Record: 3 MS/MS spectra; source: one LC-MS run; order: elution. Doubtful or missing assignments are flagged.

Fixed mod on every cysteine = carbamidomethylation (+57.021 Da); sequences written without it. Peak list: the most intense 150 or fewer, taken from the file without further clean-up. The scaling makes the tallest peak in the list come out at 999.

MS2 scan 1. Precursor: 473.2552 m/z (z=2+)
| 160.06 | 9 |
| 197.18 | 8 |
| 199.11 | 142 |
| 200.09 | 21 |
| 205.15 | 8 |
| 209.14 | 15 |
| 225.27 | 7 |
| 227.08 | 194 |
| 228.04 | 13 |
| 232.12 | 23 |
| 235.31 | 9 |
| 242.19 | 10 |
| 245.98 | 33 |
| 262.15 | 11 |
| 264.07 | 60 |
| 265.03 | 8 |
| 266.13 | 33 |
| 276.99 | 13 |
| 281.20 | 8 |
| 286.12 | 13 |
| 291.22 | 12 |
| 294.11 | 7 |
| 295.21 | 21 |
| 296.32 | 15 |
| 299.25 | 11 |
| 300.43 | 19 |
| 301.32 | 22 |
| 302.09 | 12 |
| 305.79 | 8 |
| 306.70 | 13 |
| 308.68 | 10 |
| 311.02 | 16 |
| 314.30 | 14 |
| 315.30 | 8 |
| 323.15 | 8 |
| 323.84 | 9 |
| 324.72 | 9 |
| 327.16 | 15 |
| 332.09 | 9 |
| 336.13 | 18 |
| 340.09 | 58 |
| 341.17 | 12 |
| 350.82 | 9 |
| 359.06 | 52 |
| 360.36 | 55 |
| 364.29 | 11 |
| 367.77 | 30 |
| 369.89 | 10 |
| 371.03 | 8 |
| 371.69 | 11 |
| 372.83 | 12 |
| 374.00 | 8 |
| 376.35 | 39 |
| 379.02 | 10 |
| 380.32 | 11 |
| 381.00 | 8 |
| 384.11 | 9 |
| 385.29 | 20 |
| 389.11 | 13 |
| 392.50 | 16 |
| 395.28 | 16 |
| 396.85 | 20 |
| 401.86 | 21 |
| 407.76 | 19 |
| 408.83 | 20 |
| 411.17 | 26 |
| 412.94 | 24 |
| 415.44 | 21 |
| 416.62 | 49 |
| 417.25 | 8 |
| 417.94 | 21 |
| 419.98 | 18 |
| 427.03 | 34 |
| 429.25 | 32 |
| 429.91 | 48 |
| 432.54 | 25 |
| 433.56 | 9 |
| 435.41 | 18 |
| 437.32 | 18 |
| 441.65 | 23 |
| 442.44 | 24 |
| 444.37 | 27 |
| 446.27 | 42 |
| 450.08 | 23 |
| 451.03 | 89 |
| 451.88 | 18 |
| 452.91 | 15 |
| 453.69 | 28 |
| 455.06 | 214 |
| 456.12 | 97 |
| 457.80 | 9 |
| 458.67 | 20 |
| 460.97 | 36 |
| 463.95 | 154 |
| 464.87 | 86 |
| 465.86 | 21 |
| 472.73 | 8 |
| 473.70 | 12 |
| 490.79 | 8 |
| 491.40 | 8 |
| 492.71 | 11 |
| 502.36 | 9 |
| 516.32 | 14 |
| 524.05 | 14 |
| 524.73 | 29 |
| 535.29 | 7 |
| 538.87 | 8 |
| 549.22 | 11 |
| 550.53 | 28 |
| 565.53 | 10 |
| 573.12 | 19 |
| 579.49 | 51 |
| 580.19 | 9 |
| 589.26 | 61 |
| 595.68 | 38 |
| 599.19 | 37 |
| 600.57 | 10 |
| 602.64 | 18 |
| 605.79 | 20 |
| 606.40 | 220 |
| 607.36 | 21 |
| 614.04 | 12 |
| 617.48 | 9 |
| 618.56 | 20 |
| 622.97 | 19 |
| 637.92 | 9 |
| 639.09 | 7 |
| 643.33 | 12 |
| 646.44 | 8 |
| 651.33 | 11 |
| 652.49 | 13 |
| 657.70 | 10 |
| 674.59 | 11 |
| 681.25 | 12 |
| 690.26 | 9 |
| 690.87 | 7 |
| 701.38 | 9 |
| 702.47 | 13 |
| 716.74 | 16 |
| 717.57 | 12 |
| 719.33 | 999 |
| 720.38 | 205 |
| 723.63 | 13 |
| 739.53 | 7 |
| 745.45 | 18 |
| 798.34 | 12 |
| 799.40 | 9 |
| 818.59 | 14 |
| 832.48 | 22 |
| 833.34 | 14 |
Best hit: LLLDDNSR - 90%
Molecular formula: C39H68N12O15
Error: +3.3 ppm
Share of listed intensity explained: 48%
Fragment matches:
- 199.11: a2
- 227.08: b2
- 340.09: b3
- 376.35: y3
- 455.06: b4
- 463.95: precursor-H2O^2
- 589.26: y5-NH3
- 606.40: y5
- 607.36: y5 iso1
- 719.33: y6
- 720.38: y6 iso1
- 832.48: y7
- 833.34: y7 iso1

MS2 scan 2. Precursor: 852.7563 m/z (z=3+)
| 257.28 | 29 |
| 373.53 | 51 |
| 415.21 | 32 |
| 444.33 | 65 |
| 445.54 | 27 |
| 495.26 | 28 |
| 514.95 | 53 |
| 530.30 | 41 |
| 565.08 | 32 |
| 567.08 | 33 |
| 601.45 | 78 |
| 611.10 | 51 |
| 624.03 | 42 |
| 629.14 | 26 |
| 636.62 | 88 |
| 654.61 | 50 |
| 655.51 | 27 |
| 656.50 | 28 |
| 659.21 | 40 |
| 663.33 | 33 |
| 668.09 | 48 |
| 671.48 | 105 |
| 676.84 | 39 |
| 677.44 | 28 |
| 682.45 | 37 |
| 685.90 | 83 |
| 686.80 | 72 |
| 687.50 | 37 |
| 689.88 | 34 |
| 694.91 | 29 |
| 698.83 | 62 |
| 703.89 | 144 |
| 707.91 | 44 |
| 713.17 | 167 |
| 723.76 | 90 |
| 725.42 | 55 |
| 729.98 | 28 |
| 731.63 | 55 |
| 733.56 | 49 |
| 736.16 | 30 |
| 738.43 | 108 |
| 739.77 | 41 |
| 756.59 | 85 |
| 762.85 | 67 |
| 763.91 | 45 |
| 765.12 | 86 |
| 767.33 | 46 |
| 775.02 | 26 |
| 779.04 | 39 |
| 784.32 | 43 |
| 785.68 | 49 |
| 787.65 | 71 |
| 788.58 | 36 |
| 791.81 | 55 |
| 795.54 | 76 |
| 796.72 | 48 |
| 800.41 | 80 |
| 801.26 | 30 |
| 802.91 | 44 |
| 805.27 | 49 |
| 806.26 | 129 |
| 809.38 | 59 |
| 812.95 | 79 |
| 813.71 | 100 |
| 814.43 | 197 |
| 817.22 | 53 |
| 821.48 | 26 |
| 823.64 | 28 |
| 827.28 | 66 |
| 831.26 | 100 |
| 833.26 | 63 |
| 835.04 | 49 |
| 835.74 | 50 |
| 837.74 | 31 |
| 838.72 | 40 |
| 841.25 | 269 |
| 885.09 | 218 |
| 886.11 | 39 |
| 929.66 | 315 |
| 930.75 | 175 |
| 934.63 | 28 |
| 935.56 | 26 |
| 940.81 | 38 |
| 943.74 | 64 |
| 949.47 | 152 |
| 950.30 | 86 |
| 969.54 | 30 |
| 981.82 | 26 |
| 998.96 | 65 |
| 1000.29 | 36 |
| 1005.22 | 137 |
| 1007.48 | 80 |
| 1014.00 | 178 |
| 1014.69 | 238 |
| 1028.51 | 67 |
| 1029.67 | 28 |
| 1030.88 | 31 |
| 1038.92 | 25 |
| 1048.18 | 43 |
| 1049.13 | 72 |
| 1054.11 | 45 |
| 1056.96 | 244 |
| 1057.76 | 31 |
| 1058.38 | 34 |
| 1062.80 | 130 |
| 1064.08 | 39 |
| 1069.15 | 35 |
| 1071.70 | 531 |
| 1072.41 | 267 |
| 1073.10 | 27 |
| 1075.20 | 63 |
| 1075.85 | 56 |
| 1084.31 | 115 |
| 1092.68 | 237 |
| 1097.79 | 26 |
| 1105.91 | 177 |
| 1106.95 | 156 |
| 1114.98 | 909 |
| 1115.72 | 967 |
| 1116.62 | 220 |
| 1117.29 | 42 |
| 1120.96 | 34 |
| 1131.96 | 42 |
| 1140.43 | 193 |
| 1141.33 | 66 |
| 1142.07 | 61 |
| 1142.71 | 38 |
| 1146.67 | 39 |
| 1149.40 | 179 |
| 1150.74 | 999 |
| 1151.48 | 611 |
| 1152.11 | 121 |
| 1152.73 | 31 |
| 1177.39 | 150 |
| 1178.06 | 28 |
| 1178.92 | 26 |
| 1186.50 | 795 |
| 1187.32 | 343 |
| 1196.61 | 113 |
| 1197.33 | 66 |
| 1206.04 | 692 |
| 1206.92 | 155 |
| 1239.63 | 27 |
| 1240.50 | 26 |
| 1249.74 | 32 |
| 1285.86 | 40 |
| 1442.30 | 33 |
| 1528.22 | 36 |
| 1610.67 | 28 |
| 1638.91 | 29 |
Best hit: no confident match

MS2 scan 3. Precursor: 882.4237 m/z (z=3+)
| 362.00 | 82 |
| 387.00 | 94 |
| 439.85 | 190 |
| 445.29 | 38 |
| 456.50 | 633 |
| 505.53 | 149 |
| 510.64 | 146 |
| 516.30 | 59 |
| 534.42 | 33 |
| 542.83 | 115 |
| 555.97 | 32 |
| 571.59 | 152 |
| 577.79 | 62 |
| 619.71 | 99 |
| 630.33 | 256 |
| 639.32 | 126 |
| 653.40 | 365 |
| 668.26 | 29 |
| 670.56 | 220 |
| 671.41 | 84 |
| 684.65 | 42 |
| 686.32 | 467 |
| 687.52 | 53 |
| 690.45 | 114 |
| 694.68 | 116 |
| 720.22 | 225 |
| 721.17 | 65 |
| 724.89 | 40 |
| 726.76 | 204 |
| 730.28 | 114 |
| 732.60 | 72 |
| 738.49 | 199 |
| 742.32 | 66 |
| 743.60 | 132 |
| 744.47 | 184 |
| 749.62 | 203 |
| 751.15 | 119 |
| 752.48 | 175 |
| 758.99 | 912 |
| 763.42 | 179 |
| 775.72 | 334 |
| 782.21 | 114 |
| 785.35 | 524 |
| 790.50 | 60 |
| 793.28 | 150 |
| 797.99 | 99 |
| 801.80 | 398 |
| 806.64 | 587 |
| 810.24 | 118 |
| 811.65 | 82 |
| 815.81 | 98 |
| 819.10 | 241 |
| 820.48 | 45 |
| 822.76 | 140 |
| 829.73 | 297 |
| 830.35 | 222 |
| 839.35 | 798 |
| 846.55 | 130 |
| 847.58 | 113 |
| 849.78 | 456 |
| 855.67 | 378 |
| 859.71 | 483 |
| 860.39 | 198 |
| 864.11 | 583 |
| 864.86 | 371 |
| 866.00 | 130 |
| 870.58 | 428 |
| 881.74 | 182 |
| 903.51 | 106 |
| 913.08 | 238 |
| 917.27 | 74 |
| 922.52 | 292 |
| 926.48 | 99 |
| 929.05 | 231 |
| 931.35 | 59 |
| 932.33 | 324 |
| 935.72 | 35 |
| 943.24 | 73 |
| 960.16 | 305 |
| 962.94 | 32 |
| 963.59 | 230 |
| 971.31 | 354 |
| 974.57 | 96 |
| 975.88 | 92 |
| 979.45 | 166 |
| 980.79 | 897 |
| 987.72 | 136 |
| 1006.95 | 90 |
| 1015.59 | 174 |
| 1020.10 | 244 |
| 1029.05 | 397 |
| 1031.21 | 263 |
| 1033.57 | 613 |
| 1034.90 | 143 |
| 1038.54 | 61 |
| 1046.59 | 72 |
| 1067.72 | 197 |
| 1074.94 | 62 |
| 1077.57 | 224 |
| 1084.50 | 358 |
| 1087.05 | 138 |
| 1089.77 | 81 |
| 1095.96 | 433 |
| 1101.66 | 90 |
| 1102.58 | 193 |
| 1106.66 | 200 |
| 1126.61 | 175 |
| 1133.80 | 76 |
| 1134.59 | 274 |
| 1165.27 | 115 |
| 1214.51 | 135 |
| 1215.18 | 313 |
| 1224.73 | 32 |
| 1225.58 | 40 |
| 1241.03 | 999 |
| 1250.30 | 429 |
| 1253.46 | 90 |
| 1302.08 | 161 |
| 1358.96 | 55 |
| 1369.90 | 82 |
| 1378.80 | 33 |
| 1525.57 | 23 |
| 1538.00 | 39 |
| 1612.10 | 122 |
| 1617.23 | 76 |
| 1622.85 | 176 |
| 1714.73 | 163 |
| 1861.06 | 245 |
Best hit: (ac)-SFM(ox)QTGPASM(ox)LKDGSTFVDDPVIK - 85%
Molecular formula: C115H181N27O40S2
Error: +3.5 ppm
Share of listed intensity explained: 32%
Fragment matches:
- 456.50: y4
- 653.40: b5
- 686.32: y6
- 763.42: b14^2
- 785.35: y7
- 797.99: b15-H2O^2
- 806.64: b15^2
- 839.35: y23^3
- 860.39: b8-H2O
- 931.35: b17^2
- 932.33: y8
- 980.79: b18^2
- 1015.59: y9-H2O
- 1029.05: b19-H2O^2
- 1033.57: y9
- 1095.96: b20^2
- 1102.58: y10-H2O or y21-H2O^2
- 1225.58: b11
- 1241.03: b23-H2O^2
- 1250.30: b23^2
- 1525.57: b14

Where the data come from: Species sampled: Trypanosoma brucei. The study examines whether the Trypanosoma brucei zinc-finger protein UMSBP2 acts as a chromatin remodeler. Proteins binding UMSBP2 were captured from cell lysate on an affinity column carrying UMSBP2, eluted with high salt, separated by SDS-PAGE, and gel bands were identified by LC-MS/MS. Experimental condition: material: cell lysate; treatment: affinity pull-down with TbUMSBP2 bait; extract: high-salt eluate, SDS-PAGE gel band, tryptic digest. Peptides were produced with trypsin as the protease. Fragmentation: CID; instrument: LTQ Orbitrap. Fragments were measured at unit resolution, so match them within 0.5 m/z.